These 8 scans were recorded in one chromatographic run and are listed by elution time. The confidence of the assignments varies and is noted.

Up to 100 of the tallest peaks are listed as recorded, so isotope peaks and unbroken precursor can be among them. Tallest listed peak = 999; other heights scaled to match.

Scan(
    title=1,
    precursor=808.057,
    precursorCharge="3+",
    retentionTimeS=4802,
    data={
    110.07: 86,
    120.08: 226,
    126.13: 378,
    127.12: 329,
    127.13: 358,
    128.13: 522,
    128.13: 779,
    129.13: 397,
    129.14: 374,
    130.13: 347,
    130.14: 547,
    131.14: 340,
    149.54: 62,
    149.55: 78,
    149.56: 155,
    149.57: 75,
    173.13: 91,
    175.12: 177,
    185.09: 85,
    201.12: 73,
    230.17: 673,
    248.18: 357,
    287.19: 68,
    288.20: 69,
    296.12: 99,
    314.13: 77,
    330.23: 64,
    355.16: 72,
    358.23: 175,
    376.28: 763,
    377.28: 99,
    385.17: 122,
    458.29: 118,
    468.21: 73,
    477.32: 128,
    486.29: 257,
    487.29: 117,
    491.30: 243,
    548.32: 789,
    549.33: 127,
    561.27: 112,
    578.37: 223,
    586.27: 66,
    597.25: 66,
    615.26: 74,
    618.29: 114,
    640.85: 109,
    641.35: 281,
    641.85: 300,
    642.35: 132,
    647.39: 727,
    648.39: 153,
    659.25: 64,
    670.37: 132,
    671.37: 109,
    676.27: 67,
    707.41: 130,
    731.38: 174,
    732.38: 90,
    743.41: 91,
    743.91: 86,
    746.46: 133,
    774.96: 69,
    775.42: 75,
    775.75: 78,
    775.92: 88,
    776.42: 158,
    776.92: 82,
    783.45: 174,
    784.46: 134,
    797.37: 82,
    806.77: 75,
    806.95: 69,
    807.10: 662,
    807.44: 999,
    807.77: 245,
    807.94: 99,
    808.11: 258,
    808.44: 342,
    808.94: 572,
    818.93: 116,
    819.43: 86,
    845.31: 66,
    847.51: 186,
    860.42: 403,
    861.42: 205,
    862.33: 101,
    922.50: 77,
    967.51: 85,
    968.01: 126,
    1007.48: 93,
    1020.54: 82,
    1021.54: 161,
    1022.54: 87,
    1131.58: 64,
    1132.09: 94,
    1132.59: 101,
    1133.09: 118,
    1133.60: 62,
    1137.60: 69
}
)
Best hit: C[Carbamidomethyl]SNSAGVGEPSEATEVTVVGDK[TMT6plex]
ID confidence: 99%
Modified residues: carbamidomethylation on C1 and a TMT 6/10/11-plex tag on K22; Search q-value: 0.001; Residues whose order the peaks leave open: C1-V7, G8-E9, P10-V16
Peak labels: reporter 126.13, reporter 127.12, reporter 127.13, reporter 128.13, reporter 128.13, reporter 129.13, reporter 129.14, reporter 130.13, reporter 130.14, reporter 131.14, cleaved tag 230.17, int EPS-H2O 296.12, int EPS 314.13, y_1 376.28, y_1 13C 377.28, int PSEA 385.17, y_2 491.30, y_3 548.32, y_3 13C 549.33, int PSEATE 615.26, y_4 647.39, y_4 13C 648.39, b_7-NH3 659.25, b_7 676.27, y_5 746.46, b_9-NH3 845.31, y_6 847.51, b_9 862.33

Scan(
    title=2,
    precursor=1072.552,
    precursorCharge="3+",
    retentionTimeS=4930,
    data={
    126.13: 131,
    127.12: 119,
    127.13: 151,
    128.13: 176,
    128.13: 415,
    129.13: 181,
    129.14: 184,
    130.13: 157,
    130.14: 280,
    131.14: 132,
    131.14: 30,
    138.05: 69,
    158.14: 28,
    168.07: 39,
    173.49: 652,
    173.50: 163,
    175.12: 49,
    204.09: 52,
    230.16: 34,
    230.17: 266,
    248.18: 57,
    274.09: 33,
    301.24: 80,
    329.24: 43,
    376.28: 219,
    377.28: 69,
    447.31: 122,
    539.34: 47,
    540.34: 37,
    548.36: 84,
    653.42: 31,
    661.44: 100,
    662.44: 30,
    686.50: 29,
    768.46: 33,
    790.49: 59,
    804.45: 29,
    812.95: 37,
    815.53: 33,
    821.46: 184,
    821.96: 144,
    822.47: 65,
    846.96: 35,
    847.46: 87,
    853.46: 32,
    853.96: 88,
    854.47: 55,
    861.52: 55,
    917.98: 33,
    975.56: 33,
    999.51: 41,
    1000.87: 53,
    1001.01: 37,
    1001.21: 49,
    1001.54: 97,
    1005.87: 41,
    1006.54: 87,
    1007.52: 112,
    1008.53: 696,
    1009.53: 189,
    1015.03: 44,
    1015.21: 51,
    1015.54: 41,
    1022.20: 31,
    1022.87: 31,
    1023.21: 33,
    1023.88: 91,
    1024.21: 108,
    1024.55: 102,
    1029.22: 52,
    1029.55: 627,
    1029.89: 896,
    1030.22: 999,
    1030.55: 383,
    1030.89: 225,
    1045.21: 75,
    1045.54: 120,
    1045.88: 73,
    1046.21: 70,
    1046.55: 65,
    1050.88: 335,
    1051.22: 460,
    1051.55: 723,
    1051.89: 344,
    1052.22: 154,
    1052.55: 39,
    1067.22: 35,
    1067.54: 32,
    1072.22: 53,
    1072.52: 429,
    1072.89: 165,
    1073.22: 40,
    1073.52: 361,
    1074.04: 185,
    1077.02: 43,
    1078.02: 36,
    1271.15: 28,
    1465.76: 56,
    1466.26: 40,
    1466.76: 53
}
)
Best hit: [TMT6plex]-VK[TMT6plex]EMTERLEEEEEM[Oxidation]NAELTAK[TMT6plex] as its M+3 isotope
ID confidence: 35%
Close rivals: [TMT6plex]-VK[TMT6plex]EM[Oxidation]TERLEEEEEMNAELTAK[TMT6plex] as its M+3 isotope - 30%; [TMT6plex]-VK[TMT6plex]EM[Oxidation]TERLEEEEEMN[Deamidated]AELTAK[TMT6plex] as its M+2 isotope - 25%
Species: Sus scrofa
Peak labels under the best match: reporter 126.13, reporter 127.12, reporter 127.13, reporter 128.13, reporter 128.13, reporter 129.13, reporter 129.14, reporter 130.13, reporter 130.14, reporter 131.14, reporter 131.14, cleaved tag 230.17, a_1 301.24, b_1 329.24, y_1 376.28, y_1 13C 377.28, y_2 447.31, y_3 548.36, y_4 661.44, y_4 13C 662.44, b_2 686.50, y_5 790.49, b_3 815.53, y_6 861.52, y_7 975.56

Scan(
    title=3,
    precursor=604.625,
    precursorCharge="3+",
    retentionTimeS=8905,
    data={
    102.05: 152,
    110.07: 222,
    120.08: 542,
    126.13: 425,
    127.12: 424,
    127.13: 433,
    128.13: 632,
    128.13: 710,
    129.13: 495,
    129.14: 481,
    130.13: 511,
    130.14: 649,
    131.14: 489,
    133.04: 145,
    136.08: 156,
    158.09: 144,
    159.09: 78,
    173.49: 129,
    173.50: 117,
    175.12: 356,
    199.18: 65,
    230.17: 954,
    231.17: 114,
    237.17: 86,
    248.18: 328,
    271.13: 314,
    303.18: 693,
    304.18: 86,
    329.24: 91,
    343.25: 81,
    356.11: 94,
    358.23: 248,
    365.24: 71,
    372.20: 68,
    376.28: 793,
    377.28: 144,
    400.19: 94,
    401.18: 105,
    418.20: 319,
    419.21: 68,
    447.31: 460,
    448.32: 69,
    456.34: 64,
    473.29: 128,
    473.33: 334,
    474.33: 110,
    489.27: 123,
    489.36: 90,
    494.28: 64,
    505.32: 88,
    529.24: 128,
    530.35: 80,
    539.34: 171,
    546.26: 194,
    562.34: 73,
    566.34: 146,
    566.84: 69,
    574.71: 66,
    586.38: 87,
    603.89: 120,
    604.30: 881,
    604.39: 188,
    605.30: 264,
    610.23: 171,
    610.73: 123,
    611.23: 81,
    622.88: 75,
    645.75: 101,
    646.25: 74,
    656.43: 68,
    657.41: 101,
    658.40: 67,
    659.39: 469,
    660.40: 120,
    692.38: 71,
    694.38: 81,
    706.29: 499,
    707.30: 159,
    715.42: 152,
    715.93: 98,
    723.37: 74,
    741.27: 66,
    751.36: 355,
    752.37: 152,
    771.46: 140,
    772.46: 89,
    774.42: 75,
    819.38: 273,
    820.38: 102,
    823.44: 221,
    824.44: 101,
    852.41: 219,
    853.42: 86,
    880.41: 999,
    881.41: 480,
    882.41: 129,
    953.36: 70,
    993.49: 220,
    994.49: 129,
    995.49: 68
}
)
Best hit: [TMT6plex]-QMDFELLC[Carbamidomethyl]QN[Deamidated]GAR
ID confidence: 99%
Modified residues: a TMT 6/10/11-plex tag on the N-terminus, carbamidomethylation on C8 and deamidation on N10; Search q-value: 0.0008; Residues whose order the peaks leave open: D3-F4, G11-A12
Peak labels: imm E 102.05, imm F 120.08, reporter 126.13, reporter 127.12, reporter 127.13, reporter 128.13, reporter 128.13, reporter 129.13, reporter 129.14, reporter 130.13, reporter 130.14, reporter 131.14, imm C(cam) 133.04, y_1-NH3 158.09, y_1 175.12, cleaved tag 230.17, cleaved tag 13C 231.17, y_3 303.18, y_3 13C 304.18, b_1 358.23, y_4-H2O 400.19, y_4-NH3 401.18, y_4 418.20, y_4 13C 419.21, b_2 489.27, y_5-NH3 529.24, y_5 546.26, y_6 706.29, y_6 13C 707.30, a_4 723.37, b_4 751.36, b_4 13C 752.37, y_7 819.38, y_7 13C 820.38, a_5 852.41, a_5 13C 853.42, b_5 880.41, b_5 13C 881.41, b_5 13C2 882.41, b_6 993.49, b_6 13C 994.49, b_6 13C2 995.49

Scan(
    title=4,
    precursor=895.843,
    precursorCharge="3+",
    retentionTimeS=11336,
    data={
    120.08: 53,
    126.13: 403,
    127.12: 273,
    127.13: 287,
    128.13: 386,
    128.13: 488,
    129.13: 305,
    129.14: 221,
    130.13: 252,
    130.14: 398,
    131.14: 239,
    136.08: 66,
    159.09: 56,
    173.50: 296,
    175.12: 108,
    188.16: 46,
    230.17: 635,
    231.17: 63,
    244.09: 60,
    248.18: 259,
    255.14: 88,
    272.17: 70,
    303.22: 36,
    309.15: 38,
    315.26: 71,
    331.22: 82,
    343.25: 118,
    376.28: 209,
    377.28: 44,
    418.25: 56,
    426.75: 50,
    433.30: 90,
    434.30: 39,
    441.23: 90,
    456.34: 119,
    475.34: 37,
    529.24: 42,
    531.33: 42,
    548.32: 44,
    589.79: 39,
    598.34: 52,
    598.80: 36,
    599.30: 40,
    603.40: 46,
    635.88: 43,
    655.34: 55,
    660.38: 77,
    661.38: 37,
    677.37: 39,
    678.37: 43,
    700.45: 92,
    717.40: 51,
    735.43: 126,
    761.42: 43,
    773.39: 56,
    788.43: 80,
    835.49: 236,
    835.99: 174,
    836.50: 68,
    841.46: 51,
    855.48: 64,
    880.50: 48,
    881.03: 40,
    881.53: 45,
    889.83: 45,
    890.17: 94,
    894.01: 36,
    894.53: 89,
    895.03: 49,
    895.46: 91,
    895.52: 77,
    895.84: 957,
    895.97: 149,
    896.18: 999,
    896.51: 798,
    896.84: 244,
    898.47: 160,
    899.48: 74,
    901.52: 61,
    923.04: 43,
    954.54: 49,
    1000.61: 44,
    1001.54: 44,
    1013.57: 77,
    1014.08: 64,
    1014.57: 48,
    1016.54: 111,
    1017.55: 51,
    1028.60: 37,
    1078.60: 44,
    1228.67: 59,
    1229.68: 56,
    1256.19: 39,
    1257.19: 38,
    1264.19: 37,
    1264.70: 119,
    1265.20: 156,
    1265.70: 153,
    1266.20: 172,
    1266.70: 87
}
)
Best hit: unidentified

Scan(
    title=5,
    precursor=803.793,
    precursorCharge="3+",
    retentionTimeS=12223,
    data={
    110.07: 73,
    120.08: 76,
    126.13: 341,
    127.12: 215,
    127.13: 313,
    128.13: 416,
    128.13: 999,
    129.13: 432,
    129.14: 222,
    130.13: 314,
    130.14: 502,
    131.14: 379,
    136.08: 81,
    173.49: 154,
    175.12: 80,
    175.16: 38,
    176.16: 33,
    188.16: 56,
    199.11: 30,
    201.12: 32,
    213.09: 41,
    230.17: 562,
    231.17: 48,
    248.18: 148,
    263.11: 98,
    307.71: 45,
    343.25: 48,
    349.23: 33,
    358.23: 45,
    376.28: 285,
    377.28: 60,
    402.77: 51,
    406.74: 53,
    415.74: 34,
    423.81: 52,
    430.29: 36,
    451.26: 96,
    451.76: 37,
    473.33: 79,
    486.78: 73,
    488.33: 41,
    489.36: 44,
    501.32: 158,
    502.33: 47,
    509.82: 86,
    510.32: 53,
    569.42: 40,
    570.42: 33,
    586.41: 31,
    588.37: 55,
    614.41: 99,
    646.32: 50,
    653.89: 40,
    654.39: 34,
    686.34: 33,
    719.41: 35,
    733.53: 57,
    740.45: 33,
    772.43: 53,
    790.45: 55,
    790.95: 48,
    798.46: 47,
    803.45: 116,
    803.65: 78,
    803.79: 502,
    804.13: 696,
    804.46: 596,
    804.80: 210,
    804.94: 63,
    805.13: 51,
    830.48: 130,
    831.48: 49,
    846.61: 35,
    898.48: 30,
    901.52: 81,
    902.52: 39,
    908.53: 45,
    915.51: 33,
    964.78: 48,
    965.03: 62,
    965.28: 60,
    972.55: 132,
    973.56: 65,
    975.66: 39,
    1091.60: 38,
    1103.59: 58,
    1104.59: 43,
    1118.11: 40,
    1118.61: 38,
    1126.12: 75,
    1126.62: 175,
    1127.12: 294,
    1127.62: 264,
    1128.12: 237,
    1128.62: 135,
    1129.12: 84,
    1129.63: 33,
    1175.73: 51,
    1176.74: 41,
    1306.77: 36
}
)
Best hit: [TMT6plex]-K[Lactyl]AITDAAMMAEELK[TMT6plex]K[TMT6plex]
ID confidence: 75%
Peak labels: reporter 126.13, reporter 127.12, reporter 127.13, reporter 128.13, reporter 128.13, reporter 129.13, reporter 129.14, reporter 130.13, reporter 130.14, reporter 131.14, cleaved tag 230.17, cleaved tag 13C 231.17, b_3++ 307.71, b_4-H2O++ 349.23, b_4++ 358.23, y_1 376.28, y_1 13C 377.28, b_5-H2O++ 406.74, b_5++ 415.74, y_3++ 423.81, b_1 430.29, b_6++ 451.26, b_6++ 13C 451.76, a_2 473.33, b_7++ 486.78, y_4++ 488.33, b_2 501.32, b_2 13C 502.33, a_3 586.41, y_6++ 588.37, b_3 614.41, y_7++ 653.89, y_7++ 13C 654.39, y_8++ 719.41, y_2 733.53, y_10++ 790.45, y_10++ 13C 790.95, precursor+++ 803.79, precursor+++ 13C 804.13, precursor+++ 13C2 804.46, precursor+++ 13C3 804.80, b_5 830.48, b_5 13C 831.48, y_3 846.61, y_12++ 898.48, b_6 901.52, b_6 13C 902.52, b_7 972.55, b_7 13C 973.56, y_4 975.66, b_8 1103.59, b_8 13C 1104.59, y_6 1175.73, y_6 13C 1176.74, y_7 1306.77

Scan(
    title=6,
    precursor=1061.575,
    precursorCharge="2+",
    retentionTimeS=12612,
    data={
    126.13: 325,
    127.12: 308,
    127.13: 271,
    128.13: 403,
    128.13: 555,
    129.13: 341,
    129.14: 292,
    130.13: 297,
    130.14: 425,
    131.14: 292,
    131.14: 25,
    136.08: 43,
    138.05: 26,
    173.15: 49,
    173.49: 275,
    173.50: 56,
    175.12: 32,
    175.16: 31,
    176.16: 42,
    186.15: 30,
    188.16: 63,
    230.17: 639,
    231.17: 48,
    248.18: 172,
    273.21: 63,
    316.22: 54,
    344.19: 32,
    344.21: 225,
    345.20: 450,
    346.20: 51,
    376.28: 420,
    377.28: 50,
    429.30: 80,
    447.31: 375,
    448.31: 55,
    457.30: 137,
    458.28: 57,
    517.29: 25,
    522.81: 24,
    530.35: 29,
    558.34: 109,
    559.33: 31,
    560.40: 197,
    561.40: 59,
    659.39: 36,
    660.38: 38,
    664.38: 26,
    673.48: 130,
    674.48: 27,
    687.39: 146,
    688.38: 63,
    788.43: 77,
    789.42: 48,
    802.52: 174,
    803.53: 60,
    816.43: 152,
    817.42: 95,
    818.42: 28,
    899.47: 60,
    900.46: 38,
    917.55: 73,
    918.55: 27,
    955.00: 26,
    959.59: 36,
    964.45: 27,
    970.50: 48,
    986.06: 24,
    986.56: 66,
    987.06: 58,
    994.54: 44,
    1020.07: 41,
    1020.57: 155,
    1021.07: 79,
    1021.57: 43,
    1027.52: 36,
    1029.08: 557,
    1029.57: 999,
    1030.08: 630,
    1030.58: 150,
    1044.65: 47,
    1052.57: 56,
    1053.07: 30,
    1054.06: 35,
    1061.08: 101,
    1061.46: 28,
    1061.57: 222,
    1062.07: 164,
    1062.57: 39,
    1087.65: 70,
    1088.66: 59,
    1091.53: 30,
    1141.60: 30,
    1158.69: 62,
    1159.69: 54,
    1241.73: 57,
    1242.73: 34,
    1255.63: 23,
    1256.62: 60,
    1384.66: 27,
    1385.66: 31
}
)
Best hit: [TMT6plex]-NLTEEM[Oxidation]AGLDEIIAK[TMT6plex] as its M+1 isotope
ID confidence: 90%
Modified residues: a TMT 6/10/11-plex tag on the N-terminus, oxidation on M6 and a TMT 6/10/11-plex tag on K15; Residues whose order the peaks leave open: none
Peak labels: reporter 126.13, reporter 127.12, reporter 127.13, reporter 128.13, reporter 128.13, reporter 129.13, reporter 129.14, reporter 130.13, reporter 130.14, reporter 131.14, reporter 131.14, cleaved tag 230.17, cleaved tag 13C 231.17, a_1 316.22, b_1 344.21, y_1 376.28, y_1 13C 377.28, a_2 429.30, y_2 447.31, y_2 13C 448.31, b_2 457.30, a_3 530.35, b_3 558.34, y_3 560.40, y_3 13C 561.40, a_4 659.39, y_4 673.48, y_4 13C 674.48, b_4 687.39, a_5 788.43, y_5 802.52, y_5 13C 803.53, b_5 816.43, b_6-CH4SO 899.47, y_6 917.55, y_6 13C 918.55, b_7-CH4SO 970.50, b_8-CH4SO 1027.52, precursor-CH4SO++ 1029.08, precursor-CH4SO++ 13C 1029.57, precursor-CH4SO++ 13C2 1030.08, precursor-CH4SO++ 13C3 1030.58, precursor-NH3++ 1052.57, precursor-NH3++ 13C 1053.07, precursor++ 1061.08, precursor++ 13C 1061.57, precursor++ 13C2 1062.07, precursor++ 13C3 1062.57, y_8 1087.65, y_8 13C 1088.66, b_8 1091.53, y_9 1158.69, y_9 13C 1159.69, y_10-CH4SO 1241.73, y_10-CH4SO 13C 1242.73, b_10-CH4SO 1255.63

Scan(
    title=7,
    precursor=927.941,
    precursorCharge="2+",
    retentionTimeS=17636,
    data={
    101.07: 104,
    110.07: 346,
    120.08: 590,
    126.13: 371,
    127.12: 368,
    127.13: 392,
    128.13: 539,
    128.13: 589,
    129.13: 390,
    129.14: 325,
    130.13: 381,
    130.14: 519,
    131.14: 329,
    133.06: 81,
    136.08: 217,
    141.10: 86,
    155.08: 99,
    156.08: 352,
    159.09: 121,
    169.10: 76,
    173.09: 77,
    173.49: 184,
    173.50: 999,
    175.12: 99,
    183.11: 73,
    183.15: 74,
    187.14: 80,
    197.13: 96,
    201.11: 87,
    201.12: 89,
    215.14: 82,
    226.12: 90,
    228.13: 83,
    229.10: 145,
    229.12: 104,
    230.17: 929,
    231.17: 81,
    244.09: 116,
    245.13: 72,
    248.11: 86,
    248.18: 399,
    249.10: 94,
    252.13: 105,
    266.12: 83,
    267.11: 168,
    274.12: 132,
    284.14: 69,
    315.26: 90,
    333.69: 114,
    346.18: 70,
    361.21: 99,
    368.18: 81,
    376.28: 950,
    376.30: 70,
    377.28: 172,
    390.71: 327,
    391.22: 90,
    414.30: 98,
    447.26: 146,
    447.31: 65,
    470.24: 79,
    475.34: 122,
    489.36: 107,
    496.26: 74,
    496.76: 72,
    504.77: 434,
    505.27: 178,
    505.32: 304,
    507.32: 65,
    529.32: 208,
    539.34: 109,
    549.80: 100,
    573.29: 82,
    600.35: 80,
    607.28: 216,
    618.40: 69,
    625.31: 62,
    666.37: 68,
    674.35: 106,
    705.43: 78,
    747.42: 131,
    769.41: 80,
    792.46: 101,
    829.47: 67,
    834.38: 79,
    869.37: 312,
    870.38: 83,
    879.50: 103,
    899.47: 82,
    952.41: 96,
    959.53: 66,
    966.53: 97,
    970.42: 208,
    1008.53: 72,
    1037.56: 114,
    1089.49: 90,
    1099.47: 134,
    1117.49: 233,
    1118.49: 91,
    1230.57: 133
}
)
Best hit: [TMT6plex]-MMDFDTFLPMLQH
ID confidence: 99%
Modified residues: a TMT 6/10/11-plex tag on the N-terminus; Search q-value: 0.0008; Residues whose order the peaks leave open: M2-D3, F4-D5, P9-L11
Peak labels: imm Q 101.07, imm H 110.07, imm F 120.08, reporter 126.13, reporter 127.12, reporter 127.13, reporter 128.13, reporter 128.13, reporter 129.13, reporter 129.14, reporter 130.13, reporter 130.14, reporter 131.14, y_1 156.08, cleaved tag 230.17, cleaved tag 13C 231.17, y_2-H2O 266.12, y_2-NH3 267.11, y_2 284.14, b_1 361.21, int PMLQ 470.24, b_3 607.28, y_5 625.31, b_5 869.37, b_5 13C 870.38, b_6-H2O 952.41, b_6 970.42, a_7 1089.49, b_7-H2O 1099.47, b_7 1117.49, b_7 13C 1118.49, b_8 1230.57

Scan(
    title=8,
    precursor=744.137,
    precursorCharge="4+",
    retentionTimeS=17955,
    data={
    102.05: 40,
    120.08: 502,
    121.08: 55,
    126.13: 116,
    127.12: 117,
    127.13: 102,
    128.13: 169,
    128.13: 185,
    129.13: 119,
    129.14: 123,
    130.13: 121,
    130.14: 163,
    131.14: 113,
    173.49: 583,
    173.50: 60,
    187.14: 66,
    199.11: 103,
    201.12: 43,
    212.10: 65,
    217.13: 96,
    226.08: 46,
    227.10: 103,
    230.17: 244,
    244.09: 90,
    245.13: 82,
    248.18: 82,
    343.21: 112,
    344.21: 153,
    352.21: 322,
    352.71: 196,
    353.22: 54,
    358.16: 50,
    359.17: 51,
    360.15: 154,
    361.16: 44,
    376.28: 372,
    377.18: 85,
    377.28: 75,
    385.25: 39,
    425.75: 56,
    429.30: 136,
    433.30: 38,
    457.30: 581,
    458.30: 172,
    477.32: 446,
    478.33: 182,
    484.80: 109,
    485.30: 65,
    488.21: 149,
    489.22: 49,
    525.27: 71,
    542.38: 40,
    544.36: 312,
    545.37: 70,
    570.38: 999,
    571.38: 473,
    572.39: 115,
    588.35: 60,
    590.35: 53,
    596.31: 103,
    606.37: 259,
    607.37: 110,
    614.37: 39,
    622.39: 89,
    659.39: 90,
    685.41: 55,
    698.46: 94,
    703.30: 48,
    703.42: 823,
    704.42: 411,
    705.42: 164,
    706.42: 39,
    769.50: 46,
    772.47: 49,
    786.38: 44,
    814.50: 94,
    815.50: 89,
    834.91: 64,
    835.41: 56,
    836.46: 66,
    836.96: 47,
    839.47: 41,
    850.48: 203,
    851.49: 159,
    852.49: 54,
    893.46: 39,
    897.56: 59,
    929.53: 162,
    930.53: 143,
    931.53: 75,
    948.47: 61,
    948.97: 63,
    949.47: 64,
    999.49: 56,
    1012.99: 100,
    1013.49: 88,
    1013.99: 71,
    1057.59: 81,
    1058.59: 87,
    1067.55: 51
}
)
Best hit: [TMT6plex]-NIIPFDQMTIEDLNEVFPETK[TMT6plex], carrying a sodium ion in place of a proton (+21.982 Da) at an undetermined site
ID confidence: 90%
Peak labels: imm E 102.05, imm F 120.08, imm F 13C 121.08, reporter 126.13, reporter 127.12, reporter 127.13, reporter 128.13, reporter 128.13, reporter 129.13, reporter 129.14, reporter 130.13, reporter 130.14, reporter 131.14, int PE-CO 199.11, int PF-CO 217.13, int PE 227.10, cleaved tag 230.17, int DQ 244.09, int PF 245.13, y_4-H2O++ 343.21, b_1 344.21, y_4++ 352.21, y_4++ 13C 352.71, y_4++ 13C2 353.22, int PFD 360.15, int PFD 13C 361.16, y_1 376.28, y_1 13C 377.28, y_5++ 425.75, a_2 429.30, b_2 457.30, b_2 13C 458.30, y_2 477.32, y_2 13C 478.33, int PFDQ 488.21, int PFDQ 13C 489.22, a_3 542.38, b_3 570.38, b_3 13C 571.38, b_3 13C2 572.39, y_3-H2O 588.35, y_3 606.37, y_3 13C 607.37, y_4-H2O 685.41, y_4 703.42, y_4 13C 704.42, y_4 13C2 705.42, y_4 13C3 706.42, y_11++ 786.38, b_5 814.50, b_5 13C 815.50, y_5 850.48, y_5 13C 851.49, y_5 13C2 852.49, y_13++ 893.46, b_6 929.53, b_6 13C 930.53, b_6 13C2 931.53, b_7 1057.59, b_7 13C 1058.59

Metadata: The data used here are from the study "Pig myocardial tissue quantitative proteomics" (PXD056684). Material from Sus scrofa domesticus was analysed. The study asks how low cumulative doses of doxorubicin affect the myocardium of pigs with pre-existing left ventricular pressure overload from aortic banding. Sixteen pigs were split into control, doxorubicin, banding and banding plus doxorubicin groups, and the heart tissue was analysed by TMT10plex quantitative proteomics, with groups mixed within each multiplex run. Conditions of this sample: strain: Large White; material: myocardial tissue. Digested with trypsin. Peptides were fragmented with HCD and the spectra were recorded on Orbitrap Fusion.